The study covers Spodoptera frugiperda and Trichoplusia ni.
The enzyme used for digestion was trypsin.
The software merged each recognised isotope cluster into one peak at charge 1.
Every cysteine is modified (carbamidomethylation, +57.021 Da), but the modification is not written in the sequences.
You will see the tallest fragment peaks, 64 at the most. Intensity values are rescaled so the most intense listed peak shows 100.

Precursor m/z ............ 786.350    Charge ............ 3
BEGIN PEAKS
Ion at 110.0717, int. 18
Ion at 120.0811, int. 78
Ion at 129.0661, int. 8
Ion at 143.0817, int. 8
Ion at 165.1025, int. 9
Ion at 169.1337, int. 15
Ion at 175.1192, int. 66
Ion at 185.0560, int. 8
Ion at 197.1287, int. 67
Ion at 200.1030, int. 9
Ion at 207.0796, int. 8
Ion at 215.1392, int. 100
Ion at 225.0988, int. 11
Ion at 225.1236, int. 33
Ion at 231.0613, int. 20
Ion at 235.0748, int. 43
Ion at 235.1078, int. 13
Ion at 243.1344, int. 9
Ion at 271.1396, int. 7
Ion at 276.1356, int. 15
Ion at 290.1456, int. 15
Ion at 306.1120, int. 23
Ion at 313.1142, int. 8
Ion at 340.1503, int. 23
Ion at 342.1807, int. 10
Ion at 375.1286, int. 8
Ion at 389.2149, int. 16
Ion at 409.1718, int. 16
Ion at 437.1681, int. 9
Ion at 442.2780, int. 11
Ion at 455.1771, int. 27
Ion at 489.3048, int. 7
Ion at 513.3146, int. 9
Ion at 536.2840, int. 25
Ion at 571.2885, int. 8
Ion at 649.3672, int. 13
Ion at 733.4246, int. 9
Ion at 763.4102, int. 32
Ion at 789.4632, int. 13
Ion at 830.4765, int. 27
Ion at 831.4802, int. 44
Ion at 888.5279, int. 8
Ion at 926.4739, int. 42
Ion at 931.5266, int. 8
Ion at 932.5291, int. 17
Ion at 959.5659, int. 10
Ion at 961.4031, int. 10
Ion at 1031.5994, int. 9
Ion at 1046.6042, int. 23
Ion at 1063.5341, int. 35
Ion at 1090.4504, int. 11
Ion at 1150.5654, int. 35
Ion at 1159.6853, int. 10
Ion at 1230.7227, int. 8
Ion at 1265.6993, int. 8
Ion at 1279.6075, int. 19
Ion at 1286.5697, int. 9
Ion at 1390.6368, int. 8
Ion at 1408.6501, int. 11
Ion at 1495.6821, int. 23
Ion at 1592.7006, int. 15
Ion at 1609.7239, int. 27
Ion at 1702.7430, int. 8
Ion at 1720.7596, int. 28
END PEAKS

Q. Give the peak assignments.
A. 175.1192 is y1 +R, 290.1456 is y2 +D, 389.2149 is y3 +V, 536.2840 is y4 +F, 649.3672 is y5 +L, 763.4102 is y6 +N, 926.4739 is y7 +Y, 1063.5341 is y8 +H, 1150.5654 is y9 +S, 1279.6075 is y10 +E, 1408.6501 is y11 +E, 1495.6821 is y12 +S, 1609.7239 is y13 +N, 243.1344 is b2 +EL, 1390.6368 is y11-H2O, 1592.7006 is y13-NH3, 1720.7596 is y14-NH3, 225.1236 is b2-H2O, 340.1503 is b3-H2O, 455.1771 is b4-H2O, 215.1392 is a2, 225.0988 is int. SH, 231.0613 is int. DD, 276.1356 is int. FQ, 110.0717 is imm(H), 120.0811 is imm(F)

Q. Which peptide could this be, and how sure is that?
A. ELDDFQNSEESHYNLFVDR
P(correct): 99%

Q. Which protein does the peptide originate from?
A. Rab-like protein 6 isoform X1 (LOC118262564, A0A9R0CUT6, Spodoptera frugiperda), residues 255 to 273; the same sequence is also encoded elsewhere (other genes: 1).

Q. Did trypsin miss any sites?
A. No site was missed.

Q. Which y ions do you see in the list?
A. y1, y2, y3, y4, y5, y6, y7, y8, y9, y10, y11, y12 and y13.

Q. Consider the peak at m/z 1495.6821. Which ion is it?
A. Peak at m/z 1495.6821, assigned y12: the last 12 residues (SEESHYNLFVDR), charge 1+.